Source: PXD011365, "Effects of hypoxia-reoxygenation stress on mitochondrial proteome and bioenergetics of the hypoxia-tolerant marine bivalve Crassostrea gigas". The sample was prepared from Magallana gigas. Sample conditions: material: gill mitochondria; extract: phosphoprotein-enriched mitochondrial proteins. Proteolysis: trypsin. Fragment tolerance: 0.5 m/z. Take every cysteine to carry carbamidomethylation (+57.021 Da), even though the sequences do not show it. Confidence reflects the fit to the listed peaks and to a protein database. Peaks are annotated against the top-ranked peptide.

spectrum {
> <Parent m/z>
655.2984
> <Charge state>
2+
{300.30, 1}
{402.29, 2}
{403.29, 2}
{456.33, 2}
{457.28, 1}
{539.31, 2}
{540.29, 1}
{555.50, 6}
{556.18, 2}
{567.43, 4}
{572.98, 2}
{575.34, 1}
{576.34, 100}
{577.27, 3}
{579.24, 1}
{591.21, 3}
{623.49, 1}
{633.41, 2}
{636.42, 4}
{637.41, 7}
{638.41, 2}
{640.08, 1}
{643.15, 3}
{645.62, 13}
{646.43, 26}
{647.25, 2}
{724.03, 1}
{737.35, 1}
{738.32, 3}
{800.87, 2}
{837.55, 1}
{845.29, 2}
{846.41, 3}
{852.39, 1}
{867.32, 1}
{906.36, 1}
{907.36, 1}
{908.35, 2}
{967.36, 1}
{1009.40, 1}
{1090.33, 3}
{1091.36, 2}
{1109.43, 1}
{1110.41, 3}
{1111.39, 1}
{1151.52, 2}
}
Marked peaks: 636.42 [y(6)]; 576.34 [y(11) 2+]; 572.98 [b(6)]; 567.43 [y(11)-H2O 2+]; 646.43 [precursor-H2O 2+]
Sequence: GTPSDDTGPYTAK - 0.99
Modifications: none
Mass error: -0.9 ppm
Backbone bonds with an ion: 3 of 12
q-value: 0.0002
Neutral mass: 1308.582 Da